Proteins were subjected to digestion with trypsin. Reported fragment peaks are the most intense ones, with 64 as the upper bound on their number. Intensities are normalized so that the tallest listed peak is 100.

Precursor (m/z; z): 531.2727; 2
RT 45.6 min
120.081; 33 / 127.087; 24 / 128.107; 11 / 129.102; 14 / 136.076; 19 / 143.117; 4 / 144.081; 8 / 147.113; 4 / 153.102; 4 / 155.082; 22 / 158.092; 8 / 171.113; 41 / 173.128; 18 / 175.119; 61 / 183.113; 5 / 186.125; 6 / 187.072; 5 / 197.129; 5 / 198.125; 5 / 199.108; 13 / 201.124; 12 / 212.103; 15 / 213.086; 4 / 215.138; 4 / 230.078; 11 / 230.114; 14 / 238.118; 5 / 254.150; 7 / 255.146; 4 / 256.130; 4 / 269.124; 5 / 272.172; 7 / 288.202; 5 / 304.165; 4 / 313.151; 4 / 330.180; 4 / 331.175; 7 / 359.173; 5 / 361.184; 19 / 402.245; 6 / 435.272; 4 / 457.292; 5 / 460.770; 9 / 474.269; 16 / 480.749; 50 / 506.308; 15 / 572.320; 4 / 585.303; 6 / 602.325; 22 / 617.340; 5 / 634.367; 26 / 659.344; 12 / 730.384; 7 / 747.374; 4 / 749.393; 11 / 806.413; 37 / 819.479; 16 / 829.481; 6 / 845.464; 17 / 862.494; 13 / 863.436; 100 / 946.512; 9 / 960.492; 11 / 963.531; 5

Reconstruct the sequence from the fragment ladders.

The precursor's neutral mass is 1060.531 Da, given m/z 531.2727 and charge 2+.

Start at 19.018 (water plus a proton) and follow the y series from the C-terminus:
y1 175.119: +156.101 = R
y2 304.165: +129.046 = E
y3 361.184: +57.019 = G
y4 474.269: +113.085 = L/I
y5 602.325: +128.056 = Q
y6 749.393: +147.068 = F
y7 806.413: +57.020 = G
y8 863.436: +57.023 = G
y9 960.492: +97.056 = P
Beyond the last y ion, up to the whole peptide (MH+): 101.05 = T

b series read N-terminus first; origin at a proton (1.007):
b2 199.108: +198.101 = a gap consistent with P + T
b3 256.130: +57.022 = G
b4 313.151: +57.021 = G

Spectrum assigned to TPGGFQLGER (calc. 1060.530 Da). The steps do not tell L from I, so the letters chosen there are not shown by the ladders.

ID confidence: firm, 99%
Assigned peaks: y(1) 175.12, y(2) 304.17, y(3) 361.18, y(4) 474.27, y(5) 602.33, y(6) 749.39, y(7) 806.41, y(8) 863.44, y(9) 960.49, y(9)^2 480.75, b(2) 199.11, b(3) 256.13, b(4) 313.15, y(1)-NH3 158.09, y(5)-NH3 585.30, b(3)-H2O 238.12, a(2) 171.11, PG-CO internal 127.09, PG internal 155.08, GE internal 187.07, PGG internal 212.10, PGGF internal 359.17, immonium F 120.08